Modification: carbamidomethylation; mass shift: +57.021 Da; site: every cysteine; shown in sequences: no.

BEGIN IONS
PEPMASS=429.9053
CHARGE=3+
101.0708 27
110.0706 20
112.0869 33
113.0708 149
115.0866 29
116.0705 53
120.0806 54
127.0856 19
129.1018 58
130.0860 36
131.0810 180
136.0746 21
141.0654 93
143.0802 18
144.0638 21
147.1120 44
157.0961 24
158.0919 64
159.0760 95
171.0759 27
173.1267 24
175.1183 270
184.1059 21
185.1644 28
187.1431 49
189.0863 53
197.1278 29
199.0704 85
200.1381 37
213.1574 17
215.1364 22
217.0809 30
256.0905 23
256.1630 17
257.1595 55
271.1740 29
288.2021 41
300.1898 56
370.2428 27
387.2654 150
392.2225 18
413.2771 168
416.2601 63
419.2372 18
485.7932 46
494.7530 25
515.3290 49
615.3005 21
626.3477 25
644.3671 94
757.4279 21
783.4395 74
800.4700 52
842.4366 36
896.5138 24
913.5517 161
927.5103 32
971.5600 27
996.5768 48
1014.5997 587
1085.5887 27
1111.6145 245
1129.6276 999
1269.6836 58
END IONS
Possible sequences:
- GTDTLREVQLR | 99%
Elemental formula: C53H94N18O19; Calculated mass: 1286.6943 Da; Bonds covered: 9 of 10; Protein match: Cathepsin G (CTSG, P08311); Position in protein: 155-165; Taxon: Homo sapiens; Neutral mass: 1286.694 Da
Fragment matches: y1 +R = 175.1183 | y2 +L = 288.2021 | y3 +Q = 416.2601 | y4 +V = 515.3290 | y5 +E = 644.3671 | y6 +R = 800.4700 | y7 +L = 913.5517 | y8 +T = 1014.5997 | y9 +D = 1129.6276 | b2 +GT = 159.0760 | y1-NH3 = 158.0919 | y2-NH3 = 271.1740 | y6-NH3 = 783.4395 | y6-NH3^2 = 392.2225 | y9-H2O = 1111.6145 | b2-H2O = 141.0654 | b3-H2O = 256.0905 | a2 = 131.0810 | int(TL-CO) = 187.1431 | int(TD-CO) = 189.0863 | int(TL-H2O) = 197.1278 | int(TD-H2O) = 199.0704 | int(TL) = 215.1364 | int(TD) = 217.0809 | imm. Q = 101.0708 | imm. R-NH3 = 112.0869

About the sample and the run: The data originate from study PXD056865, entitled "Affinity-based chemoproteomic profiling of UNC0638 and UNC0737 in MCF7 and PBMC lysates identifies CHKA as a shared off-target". This sample is of Homo sapiens origin. Sample details: strain: peripheral blood mononuclear cells; material: whole cell lysate; extract: affinity pull-down on immobilised UNC0965 (biotinylated UNC0638). Proteins were cut into peptides with trypsin. MS used: Q Exactive. Where isotope peaks gave a fragment's charge, it was converted to its singly charged m/z.